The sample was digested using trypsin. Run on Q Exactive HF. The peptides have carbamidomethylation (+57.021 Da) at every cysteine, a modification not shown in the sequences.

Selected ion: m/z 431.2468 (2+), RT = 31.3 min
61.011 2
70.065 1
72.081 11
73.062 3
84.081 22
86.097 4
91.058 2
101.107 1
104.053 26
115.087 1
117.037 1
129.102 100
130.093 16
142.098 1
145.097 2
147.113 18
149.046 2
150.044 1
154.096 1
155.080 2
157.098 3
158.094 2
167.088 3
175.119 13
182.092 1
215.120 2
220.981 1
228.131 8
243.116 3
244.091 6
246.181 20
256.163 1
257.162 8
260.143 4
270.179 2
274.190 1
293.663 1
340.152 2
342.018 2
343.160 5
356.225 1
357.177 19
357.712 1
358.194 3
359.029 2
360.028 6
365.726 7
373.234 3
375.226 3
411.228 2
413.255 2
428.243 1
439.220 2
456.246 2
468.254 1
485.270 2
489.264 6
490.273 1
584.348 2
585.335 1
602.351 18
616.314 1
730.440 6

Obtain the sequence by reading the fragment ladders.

For precursor m/z 431.2468 and charge 2+: neutral mass 860.479 Da.

y-ion series, C-terminus onward, starting at 19.018 (water plus a proton):
y1 147.113: +128.095 = K
y2 246.181: +99.068 = V
y3 375.226: +129.045 = E
y4 489.264: +114.038 = N
y5 602.351: +113.087 = L/I
y6 730.440: +128.089 = K
End of the y ladder to MH+: 131.05 = M

b ions read from the N-terminal end; the starting point is a proton (1.007):
b2 260.143: +259.136 = a mass that would fit K + M
b? 616.314: +356.171 = an unread stretch
Between the last b ion and the whole peptide (MH+ - H2O): 227.16 = a mass that would fit K + V

Peptide match MKLNEVK; calc. mass 860.479 Da. The steps do not tell L from I, so the letters chosen there are not shown by the ladders.

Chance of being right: 99%
Fragment assignments:
- 72.081: imm. V
- 84.081: imm. K-NH3
- 86.097: imm. L/I
- 101.107: imm. K
- 104.053: imm. M
- 129.102: y(1)-H2O
- 147.113: y(1)
- 243.116: b(2)-NH3
- 246.181: y(2)
- 260.143: b(2)
- 343.160: int(NEV)
- 357.177: int(LNE)
- 358.194: b(6)(2+)
- 365.726: y(6)(2+)
- 375.226: y(3)
- 456.246: int(LNEV)
- 485.270: int(KLNE)
- 489.264: y(4)
- 602.351: y(5)
- 616.314: b(5)
- 730.440: y(6)